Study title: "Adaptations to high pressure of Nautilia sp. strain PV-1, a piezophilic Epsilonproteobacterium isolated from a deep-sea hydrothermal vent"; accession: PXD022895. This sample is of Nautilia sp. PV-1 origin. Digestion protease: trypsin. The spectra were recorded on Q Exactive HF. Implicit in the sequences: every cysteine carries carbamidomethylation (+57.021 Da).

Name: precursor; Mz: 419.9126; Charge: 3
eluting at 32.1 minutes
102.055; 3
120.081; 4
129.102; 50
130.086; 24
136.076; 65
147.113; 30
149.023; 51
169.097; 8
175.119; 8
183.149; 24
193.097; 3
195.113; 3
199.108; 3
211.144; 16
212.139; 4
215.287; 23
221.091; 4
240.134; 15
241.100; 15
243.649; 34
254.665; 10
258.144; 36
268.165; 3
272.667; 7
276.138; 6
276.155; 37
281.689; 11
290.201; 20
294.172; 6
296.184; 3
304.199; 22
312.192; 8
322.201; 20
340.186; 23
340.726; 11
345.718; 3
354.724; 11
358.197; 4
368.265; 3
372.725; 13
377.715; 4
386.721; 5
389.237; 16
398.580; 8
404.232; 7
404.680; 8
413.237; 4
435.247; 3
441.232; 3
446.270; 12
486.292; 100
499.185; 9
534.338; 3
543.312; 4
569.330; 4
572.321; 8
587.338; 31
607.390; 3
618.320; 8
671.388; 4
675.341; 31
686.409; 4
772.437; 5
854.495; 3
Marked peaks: 147.113 is y(1), 276.155 is y(2), 389.237 is y(3), 486.292 is y(4), 243.649 is y(4)(2+), 587.338 is y(5), 294.172 is y(5)(2+), 686.409 is y(6), 572.321 is b(5), 671.388 is b(6), 772.437 is b(7), 386.721 is b(7)(2+), 435.247 is b(8)(2+), 129.102 is y(1)-H2O, 130.086 is y(1)-NH3, 258.144 is y(2)-H2O, 569.330 is y(5)-H2O, 377.715 is b(7)-H2O(2+), 312.192 is internal TPI, 340.186 is internal PIE, 441.232 is internal TPIE, 102.055 is immonium E
Best hit: MKKPSVTPIEK
Probability correct: 99%
PTMs: none
Mass error: -0.2 ppm
Matched intensity: 47%
Cleavages seen: 6 of 10
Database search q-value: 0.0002
Protein: PAS (NAMH_0538, B9L8J6)
Neutral mass: 1256.716 Da
Residues the ladder does not order: M1-S5